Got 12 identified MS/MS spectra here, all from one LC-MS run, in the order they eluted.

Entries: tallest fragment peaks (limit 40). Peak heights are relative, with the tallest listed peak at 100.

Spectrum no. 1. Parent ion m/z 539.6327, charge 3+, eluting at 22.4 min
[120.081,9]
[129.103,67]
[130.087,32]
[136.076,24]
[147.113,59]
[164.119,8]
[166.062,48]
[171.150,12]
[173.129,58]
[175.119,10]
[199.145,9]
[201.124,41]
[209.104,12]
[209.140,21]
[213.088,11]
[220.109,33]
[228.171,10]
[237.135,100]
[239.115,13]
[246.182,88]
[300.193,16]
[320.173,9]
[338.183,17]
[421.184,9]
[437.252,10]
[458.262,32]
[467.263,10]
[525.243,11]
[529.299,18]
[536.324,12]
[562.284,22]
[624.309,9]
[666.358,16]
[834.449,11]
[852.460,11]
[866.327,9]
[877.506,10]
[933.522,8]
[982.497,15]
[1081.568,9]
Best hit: VHTVVVSTQHAPDVK
Reliability: 99%
Residues whose order the peaks leave open: V1-H2, S7-Q9, P12-D13
Peak assignments:
129.103	y1-H2O
130.087	y1-NH3
147.113	y1
171.150	internal-VV-CO
173.129	internal-TV-CO
199.145	internal-VV
201.124	internal-TV
209.104	internal-HA
209.140	a2
213.088	internal-PD
228.171	y2-H2O
237.135	b2
239.115	internal-HT
246.182	y2
300.193	internal-TVV
320.173	b3-H2O
338.183	b3
421.184	internal-HAPD
437.252	b4
458.262	y4
467.263	b9-H2O^2+
529.299	y5
536.324	b5
666.358	y6
933.522	b9-H2O
982.497	y9
1081.568	y10

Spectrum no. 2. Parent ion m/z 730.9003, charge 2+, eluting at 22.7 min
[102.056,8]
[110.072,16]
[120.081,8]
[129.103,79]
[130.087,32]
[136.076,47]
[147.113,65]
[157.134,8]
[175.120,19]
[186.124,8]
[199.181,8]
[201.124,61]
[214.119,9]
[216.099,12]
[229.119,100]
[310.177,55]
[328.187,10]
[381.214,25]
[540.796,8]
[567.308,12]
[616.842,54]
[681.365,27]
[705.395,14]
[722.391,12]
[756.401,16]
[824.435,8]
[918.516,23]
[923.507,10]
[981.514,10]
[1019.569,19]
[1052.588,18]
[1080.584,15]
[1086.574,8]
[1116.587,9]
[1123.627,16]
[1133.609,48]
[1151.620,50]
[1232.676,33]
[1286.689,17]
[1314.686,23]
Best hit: VEVNTGRPQVAYK
Reliability: 99%
Residues whose order the peaks leave open: G6-R7, P8-Q9
Peak assignments:
102.056	immonium E
129.103	y1-H2O
130.087	y1-NH3
136.076	immonium Y
147.113	y1
186.124	internal-VN-CO
201.124	a2
214.119	internal-VN
216.099	internal-NT
229.119	b2
310.177	y2
328.187	b3
381.214	y3
540.796	b10^2+
567.308	y10^2+
616.842	y11^2+
681.365	y12^2+
705.395	y6
722.391	precursor-NH3^2+
756.401	b7
918.516	y8
981.514	b9
1019.569	y9
1052.588	a10
1080.584	b10
1116.587	y10-NH3
1123.627	a11
1133.609	y10
1151.620	b11
1232.676	y11
1286.689	a12
1314.686	b12

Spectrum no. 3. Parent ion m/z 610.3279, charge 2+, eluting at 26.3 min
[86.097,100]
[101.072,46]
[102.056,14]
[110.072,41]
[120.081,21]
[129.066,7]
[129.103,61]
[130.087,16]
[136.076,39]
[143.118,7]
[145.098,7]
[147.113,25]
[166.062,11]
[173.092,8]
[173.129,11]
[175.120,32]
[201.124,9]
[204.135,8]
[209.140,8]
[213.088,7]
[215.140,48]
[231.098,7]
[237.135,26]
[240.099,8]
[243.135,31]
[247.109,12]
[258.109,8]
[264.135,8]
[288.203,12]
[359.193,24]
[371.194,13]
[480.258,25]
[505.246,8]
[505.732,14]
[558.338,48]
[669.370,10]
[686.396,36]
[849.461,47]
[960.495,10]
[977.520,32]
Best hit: LEQYQGNVLR
Reliability: 99%
Residues whose order the peaks leave open: L1-E2, G6-V8
Peak assignments:
86.097	immonium L/I
101.072	immonium Q
102.056	immonium E
136.076	immonium Y
175.120	y1
215.140	a2
240.099	internal-EQ-H2O
243.135	b2
258.109	internal-EQ
288.203	y2
371.194	b3
558.338	y5
669.370	y6-NH3
686.396	y6
849.461	y7
960.495	y8-NH3
977.520	y8

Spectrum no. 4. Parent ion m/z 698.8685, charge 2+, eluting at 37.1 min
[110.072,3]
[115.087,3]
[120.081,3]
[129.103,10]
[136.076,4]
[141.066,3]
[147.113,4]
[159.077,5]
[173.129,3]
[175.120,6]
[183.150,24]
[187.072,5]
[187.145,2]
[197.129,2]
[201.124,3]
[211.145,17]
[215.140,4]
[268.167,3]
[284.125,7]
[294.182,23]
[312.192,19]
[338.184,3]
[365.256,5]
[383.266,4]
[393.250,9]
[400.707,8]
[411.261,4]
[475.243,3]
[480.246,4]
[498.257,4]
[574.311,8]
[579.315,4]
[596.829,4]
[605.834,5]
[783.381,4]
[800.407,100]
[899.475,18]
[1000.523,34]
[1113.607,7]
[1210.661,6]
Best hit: GEPLTVPEVHYR
Reliability: 99%
Residues whose order the peaks leave open: G1-E2, P7-E8
Peak assignments:
110.072	immonium H
136.076	immonium Y
159.077	a2
173.129	internal-TV-CO
175.120	y1
183.150	internal-PL-CO
187.072	b2
187.145	internal-LT-CO
197.129	internal-VP
201.124	internal-TV
211.145	internal-PL
215.140	internal-LT
284.125	b3
294.182	internal-PLT-H2O
312.192	internal-PLT
338.184	y2
400.707	y6^2+
411.261	internal-PLTV
475.243	y3
480.246	b5-H2O
498.257	b5
574.311	y4
579.315	b6-H2O
596.829	y10-H2O^2+
605.834	y10^2+
783.381	y6-NH3
800.407	y6
899.475	y7
1000.523	y8
1113.607	y9
1210.661	y10

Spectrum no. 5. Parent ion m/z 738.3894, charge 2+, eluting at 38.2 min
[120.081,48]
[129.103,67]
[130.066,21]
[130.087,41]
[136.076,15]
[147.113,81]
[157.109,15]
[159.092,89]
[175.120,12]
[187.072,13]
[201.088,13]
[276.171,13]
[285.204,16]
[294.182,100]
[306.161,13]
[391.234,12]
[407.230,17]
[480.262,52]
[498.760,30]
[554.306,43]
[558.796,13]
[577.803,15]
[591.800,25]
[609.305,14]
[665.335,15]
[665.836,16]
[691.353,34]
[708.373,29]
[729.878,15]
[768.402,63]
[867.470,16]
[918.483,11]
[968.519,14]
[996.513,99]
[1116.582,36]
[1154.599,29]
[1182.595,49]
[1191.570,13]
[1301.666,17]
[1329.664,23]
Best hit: RKPGDVDVEWFK
Reliability: 99%
Residues whose order the peaks leave open: R1-K2, P3-D5, V6-D7
Peak assignments:
120.081	immonium F
129.103	y1-H2O
130.087	y1-NH3
147.113	y1
159.092	immonium W
276.171	y2-H2O
285.204	b2
294.182	y2
480.262	y3
498.760	b9^2+
554.306	b5
591.800	b10^2+
609.305	y4
665.335	b11^2+
665.836	b11^2+ M+1
691.353	y5-NH3
708.373	y5
729.878	precursor-NH3^2+
768.402	b7
867.470	b8
968.519	a9
996.513	b9
1154.599	a10
1182.595	b10
1191.570	y10
1301.666	y11-H2O
1329.664	b11

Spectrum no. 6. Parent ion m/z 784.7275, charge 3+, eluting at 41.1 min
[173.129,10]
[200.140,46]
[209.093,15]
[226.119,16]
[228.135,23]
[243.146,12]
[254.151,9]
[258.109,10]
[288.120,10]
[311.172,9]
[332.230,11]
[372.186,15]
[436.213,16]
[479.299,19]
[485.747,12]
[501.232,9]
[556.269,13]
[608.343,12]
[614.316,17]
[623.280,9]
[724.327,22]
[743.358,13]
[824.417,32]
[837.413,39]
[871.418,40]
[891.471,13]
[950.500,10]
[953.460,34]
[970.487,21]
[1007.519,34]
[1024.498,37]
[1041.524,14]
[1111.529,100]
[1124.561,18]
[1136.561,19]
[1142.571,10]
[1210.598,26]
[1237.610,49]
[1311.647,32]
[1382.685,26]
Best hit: NKEEIEQVATVSAESEEFGKK
Reliability: 99%
Residues whose order the peaks leave open: N1-K2, S15-E16, G19-K21
Peak assignments:
200.140	internal-QV-CO
226.119	b2-NH3
228.135	internal-QV
243.146	b2
258.109	internal-EQ
288.120	internal-SAE
332.230	y3
372.186	b3
436.213	b7^2+
479.299	y4
485.747	b8^2+
501.232	b4
556.269	y10^2+
608.343	y5
614.316	b5
743.358	b6
824.417	y7
871.418	b7
953.460	y8
970.487	b8
1024.498	y9
1041.524	b9
1111.529	y10
1124.561	b10-H2O
1142.571	b10
1210.598	y11
1311.647	y12
1382.685	y13

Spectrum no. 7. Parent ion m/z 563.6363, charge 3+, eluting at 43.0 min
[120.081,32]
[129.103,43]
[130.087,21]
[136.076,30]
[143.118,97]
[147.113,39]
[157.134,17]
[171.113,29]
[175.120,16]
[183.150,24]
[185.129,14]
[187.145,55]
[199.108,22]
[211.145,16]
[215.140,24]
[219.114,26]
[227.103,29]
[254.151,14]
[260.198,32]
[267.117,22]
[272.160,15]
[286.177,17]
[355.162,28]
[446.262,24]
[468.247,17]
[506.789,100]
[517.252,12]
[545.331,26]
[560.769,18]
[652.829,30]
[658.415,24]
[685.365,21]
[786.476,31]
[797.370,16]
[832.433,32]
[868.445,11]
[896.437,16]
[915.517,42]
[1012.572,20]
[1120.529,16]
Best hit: GITIAISHVEYETQK
Reliability: 99%
Residues whose order the peaks leave open: G1-I2, A5-I6, E10-Q14
Peak assignments:
129.103	y1-H2O
130.087	y1-NH3
136.076	immonium Y
143.118	a2
147.113	y1
171.113	b2
254.151	b3-H2O
272.160	b3
286.177	internal-TIA
517.252	y8^2+
560.769	y9^2+
652.829	y11^2+
797.370	y6
896.437	y7
1120.529	y9

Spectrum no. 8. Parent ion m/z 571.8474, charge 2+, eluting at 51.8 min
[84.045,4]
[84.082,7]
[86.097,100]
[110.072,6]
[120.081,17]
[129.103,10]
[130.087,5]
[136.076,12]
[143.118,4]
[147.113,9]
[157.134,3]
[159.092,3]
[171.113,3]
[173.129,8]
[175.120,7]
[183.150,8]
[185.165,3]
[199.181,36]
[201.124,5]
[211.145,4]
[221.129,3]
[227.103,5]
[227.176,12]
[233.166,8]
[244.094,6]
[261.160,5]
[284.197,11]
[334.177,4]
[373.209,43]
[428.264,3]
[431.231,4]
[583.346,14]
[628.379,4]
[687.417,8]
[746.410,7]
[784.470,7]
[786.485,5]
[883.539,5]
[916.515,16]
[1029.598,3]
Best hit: ILGLYPIPEK
Reliability: 99%
Residues whose order the peaks leave open: P6-I7, P8-E9
Peak assignments:
84.045	immonium E-H2O
84.082	immonium K-NH3
86.097	immonium L/I
129.103	y1-H2O
130.087	y1-NH3
136.076	immonium Y
143.118	internal-LG-CO
147.113	y1
171.113	internal-LG
183.150	internal-PI-CO
199.181	a2
211.145	internal-PI
227.103	internal-PE
227.176	b2
284.197	b3
334.177	internal-GLY
373.209	y3
431.231	internal-GLYP
583.346	y5
746.410	y6
916.515	y8
1029.598	y9

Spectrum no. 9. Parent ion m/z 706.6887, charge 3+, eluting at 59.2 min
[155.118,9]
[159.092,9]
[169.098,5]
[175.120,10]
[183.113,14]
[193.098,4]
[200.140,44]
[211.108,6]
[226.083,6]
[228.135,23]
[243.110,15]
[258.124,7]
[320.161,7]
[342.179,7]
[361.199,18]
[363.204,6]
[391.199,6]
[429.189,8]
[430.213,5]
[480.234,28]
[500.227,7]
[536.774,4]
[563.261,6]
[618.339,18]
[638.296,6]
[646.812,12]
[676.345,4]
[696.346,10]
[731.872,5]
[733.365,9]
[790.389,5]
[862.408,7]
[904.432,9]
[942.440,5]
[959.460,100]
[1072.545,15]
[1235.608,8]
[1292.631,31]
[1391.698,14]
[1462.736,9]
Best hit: NLNQWAVGYIPEDKEWR
Reliability: 99%
Residues whose order the peaks leave open: N1-L2, Q4-W5, K14-E15
Peak assignments:
159.092	immonium W
175.120	y1
200.140	a2
211.108	b2-NH3
228.135	b2
243.110	internal-NQ
258.124	internal-WA
320.161	internal-VGY
342.179	b3
361.199	y2
391.199	internal-AVGY
429.189	internal-NQW
480.234	y7^2+
500.227	internal-NQWA
536.774	y8^2+
618.339	y4
731.872	y12^2+
733.365	y5
862.408	y6
942.440	y7-NH3
959.460	y7
1072.545	y8
1235.608	y9
1292.631	y10
1391.698	y11
1462.736	y12

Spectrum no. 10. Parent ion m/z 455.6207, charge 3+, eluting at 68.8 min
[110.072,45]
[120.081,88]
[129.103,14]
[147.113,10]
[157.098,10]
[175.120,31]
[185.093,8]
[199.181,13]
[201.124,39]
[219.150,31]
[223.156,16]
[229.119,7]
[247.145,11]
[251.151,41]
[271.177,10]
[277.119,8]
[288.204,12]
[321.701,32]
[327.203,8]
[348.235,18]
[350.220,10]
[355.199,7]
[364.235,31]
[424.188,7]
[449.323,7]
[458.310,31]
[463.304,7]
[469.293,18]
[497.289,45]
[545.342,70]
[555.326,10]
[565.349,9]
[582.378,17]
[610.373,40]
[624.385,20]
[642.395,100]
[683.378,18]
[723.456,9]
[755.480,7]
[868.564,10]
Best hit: FVLHLIPSGILR
Reliability: 99%
Residues whose order the peaks leave open: F1-V2, L3-H4, G9-I10
Peak assignments:
110.072	immonium H
120.081	immonium F
157.098	internal-PS-CO
175.120	y1
185.093	internal-PS
219.150	a2
223.156	internal-LH-CO
247.145	b2
251.151	internal-LH
271.177	y2-NH3
288.204	y2
321.701	y6^2+
350.220	internal-VLH
355.199	internal-IPSG
364.235	internal-LHL
458.310	y4
463.304	internal-VLHL
469.293	a4
497.289	b4
545.342	y5
582.378	a5
610.373	b5
624.385	y6-H2O
642.395	y6
723.456	b6
755.480	y7
868.564	y8

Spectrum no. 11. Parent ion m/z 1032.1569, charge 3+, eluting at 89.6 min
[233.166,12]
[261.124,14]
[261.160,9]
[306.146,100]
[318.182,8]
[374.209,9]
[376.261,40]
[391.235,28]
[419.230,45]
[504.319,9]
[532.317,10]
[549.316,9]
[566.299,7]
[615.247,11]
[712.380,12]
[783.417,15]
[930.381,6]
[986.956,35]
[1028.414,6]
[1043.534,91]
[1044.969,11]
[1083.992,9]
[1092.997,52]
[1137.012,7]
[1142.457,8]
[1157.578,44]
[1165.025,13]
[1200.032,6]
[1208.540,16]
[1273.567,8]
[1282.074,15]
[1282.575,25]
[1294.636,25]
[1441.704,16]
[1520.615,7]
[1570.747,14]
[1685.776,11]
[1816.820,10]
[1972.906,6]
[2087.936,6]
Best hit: TGFIIFAGSP(+15.99)DGVMDEFHNPYAYNLFR
Reliability: 90%
Competing matches: TGFIIFAGSPDGVM(+15.99)DEFHNPYAYNLFR (prob. 5%)
Residues whose order the peaks leave open: T1-F3, A7-P10, G12-V13, P20-Y21, N24-R27
Peak assignments, taking the likeliest candidate:
233.166	internal-FI-CO
261.124	internal-PY
261.160	internal-FI
306.146	b3
318.182	internal-GFI
391.235	a4
419.230	b4
504.319	a5
532.317	b5
549.316	y4
712.380	y5
783.417	y6
986.956	y16^2+
1043.534	y8
1157.578	y9
1200.032	y21-NH3^2+
1208.540	y21^2+
1273.567	b23^2+
1282.074	y22^2+
1282.575	y22^2+ M+1
1294.636	y10
1441.704	y11
1570.747	y12
1685.776	y13
1816.820	y14
1972.906	y16
2087.936	y17

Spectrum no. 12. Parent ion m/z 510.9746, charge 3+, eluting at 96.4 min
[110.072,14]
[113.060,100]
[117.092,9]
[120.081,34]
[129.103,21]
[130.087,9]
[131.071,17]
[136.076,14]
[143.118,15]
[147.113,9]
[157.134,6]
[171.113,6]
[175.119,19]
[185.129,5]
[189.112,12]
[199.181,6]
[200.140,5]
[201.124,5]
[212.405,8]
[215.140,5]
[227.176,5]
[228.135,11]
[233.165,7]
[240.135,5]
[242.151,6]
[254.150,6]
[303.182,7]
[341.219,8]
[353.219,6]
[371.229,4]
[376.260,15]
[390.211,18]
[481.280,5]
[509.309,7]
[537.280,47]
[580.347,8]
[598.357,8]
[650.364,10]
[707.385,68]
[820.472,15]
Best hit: VQLASVLLGIFSQR
Reliability: 99%
Residues whose order the peaks leave open: V1-Q2, A4-V6
Peak assignments:
120.081	immonium F
143.118	internal-LG-CO
157.134	internal-LA-CO
171.113	internal-LG
175.119	y1
185.129	internal-LA
199.181	internal-LL-CO
200.140	a2
227.176	internal-LL
228.135	b2
242.151	internal-QL
303.182	y2
341.219	b3
371.229	internal-LASV
390.211	y3
481.280	b5-H2O
537.280	y4
580.347	b6-H2O
598.357	b6
650.364	y5
707.385	y6
820.472	y7

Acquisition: Protease for the digest: trypsin. Instrument: Q Exactive HF; fragmentation: HCD.